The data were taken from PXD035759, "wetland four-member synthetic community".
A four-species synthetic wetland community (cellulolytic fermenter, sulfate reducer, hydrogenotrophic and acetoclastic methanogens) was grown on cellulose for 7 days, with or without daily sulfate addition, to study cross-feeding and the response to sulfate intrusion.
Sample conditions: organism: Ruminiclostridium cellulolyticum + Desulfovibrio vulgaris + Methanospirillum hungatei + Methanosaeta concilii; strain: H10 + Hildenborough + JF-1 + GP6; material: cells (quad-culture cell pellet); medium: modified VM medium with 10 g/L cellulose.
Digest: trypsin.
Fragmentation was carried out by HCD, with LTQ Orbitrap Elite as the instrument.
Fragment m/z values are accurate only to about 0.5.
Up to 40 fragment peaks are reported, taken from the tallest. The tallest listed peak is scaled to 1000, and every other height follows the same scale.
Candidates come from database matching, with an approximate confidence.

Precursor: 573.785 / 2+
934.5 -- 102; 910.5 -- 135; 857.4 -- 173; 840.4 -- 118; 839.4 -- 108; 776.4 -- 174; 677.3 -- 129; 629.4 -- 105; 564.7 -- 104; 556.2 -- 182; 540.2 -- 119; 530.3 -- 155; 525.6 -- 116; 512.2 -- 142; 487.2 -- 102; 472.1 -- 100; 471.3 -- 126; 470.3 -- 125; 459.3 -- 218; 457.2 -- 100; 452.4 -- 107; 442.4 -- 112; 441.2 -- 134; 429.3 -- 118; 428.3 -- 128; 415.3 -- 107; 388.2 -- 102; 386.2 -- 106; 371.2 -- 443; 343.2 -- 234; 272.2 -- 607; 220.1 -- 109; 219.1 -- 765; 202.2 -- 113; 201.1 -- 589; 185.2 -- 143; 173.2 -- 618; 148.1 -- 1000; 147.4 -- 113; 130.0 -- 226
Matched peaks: 148.1 -> y1 +E, 219.1 -> y2 +A, 677.3 -> y8, 776.4 -> y9 +V, 201.1 -> b2 +TV, 272.2 -> b3 +A, 371.2 -> b4 +V, 470.3 -> b5 +V, 130.0 -> y1-H2O, 452.4 -> b5-H2O, 839.4 -> b10-H2O, 910.5 -> b11-H2O, 173.2 -> a2, 343.2 -> a4, 857.4 -> b10 or y10-H2O, 564.7 -> parent-H2O++
Best match: TVAVVGGGDTAAE
Reliability: 0.99
Modifications: none
Molecular formula: C47H79N13O20
Calculated monoisotopic mass: 1145.5564 Da
Protein match: Thioredoxin reductase (Ccel_1779, B8I2Y7)
Location: 143-155
Species: Ruminiclostridium cellulolyticum